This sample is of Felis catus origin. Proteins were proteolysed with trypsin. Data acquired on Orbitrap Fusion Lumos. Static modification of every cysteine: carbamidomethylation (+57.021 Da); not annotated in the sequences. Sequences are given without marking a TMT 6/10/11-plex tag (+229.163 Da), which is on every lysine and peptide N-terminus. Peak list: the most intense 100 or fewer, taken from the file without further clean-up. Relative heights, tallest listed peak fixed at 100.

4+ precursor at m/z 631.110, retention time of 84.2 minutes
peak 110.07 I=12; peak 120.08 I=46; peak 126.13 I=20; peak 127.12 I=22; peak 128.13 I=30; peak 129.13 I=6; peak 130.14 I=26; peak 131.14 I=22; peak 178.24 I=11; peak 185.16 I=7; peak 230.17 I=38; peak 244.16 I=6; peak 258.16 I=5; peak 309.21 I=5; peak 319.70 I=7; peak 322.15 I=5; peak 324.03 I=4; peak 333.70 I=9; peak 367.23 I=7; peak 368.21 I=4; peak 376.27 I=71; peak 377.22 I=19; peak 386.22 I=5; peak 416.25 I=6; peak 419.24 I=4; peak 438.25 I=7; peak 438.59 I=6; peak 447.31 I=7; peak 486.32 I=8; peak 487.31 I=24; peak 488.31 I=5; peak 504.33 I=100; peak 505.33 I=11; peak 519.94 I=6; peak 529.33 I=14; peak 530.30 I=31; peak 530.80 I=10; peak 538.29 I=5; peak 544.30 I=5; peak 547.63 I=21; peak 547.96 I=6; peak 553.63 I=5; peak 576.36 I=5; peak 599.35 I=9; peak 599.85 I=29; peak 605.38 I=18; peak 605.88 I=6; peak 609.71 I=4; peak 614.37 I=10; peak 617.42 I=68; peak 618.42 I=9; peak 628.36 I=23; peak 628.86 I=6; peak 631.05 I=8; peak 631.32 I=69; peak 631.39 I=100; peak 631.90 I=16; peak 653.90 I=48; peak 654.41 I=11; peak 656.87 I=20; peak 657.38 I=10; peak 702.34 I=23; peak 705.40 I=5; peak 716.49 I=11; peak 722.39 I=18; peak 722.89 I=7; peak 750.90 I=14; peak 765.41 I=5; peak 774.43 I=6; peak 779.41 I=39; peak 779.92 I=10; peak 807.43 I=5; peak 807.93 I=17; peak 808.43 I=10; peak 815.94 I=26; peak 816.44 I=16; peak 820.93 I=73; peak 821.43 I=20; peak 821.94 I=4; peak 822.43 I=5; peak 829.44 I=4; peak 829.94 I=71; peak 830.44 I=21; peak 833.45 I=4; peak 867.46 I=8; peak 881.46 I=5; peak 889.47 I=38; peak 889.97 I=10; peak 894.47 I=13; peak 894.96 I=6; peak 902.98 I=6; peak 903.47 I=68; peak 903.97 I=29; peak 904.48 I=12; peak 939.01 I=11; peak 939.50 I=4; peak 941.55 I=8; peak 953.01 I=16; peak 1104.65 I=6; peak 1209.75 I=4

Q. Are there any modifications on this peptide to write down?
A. No reportable modification.

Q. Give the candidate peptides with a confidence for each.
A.
* HYGDKPVGMGGTFVIQK (confident)

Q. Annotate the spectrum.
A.
110.07 → imm(H)
120.08 → imm(F)
126.13 → reporter ion
127.12 → reporter ion
128.13 → reporter ion
129.13 → reporter ion
130.14 → reporter ion
131.14 → reporter ion
230.17 → cleaved tag
244.16 → y2-NH3++
309.21 → y3++
367.23 → b1
376.27 → y1
386.22 → b6+++
419.24 → b7+++
438.25 → b8+++
438.59 → b8+++ M+1
486.32 → y2-H2O
487.31 → y2-NH3
488.31 → y2-NH3 M+1
504.33 → y2
505.33 → y2 M+1
519.94 → b11+++
553.63 → b12+++
617.42 → y3
618.42 → y3 M+1
628.36 → b7++
628.86 → b7++ M+1
656.87 → b8++
657.38 → b8++ M+1
702.34 → b4
716.49 → y4
722.39 → b9++
722.89 → b9++ M+1
750.90 → b10++
779.41 → b11++
779.92 → b11++ M+1
820.93 → b12-H2O++
821.43 → b12-H2O++ M+1
821.94 → b12-H2O++ M+2
822.43 → b12-H2O++ M+3
829.94 → b12++
830.44 → b12++ M+1
894.47 → b13-H2O++
894.96 → b13-H2O++ M+1
903.47 → b13++
903.97 → b13++ M+1
904.48 → b13++ M+2
953.01 → b14++

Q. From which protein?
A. Chromosome 11 open reading frame 54 (CD1H11orf54, A0ABI7XIT2), residues 178 to 194.

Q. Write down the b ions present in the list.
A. b1, b4, b6, b7, b8, b9, b10, b11, b12, b13 and b14.

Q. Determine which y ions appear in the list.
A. y1, y2, y3 and y4.

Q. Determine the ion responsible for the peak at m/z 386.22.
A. The signal at m/z 386.22 is annotated b6+++: the first 6 residues (HYGDKP), charge 3+.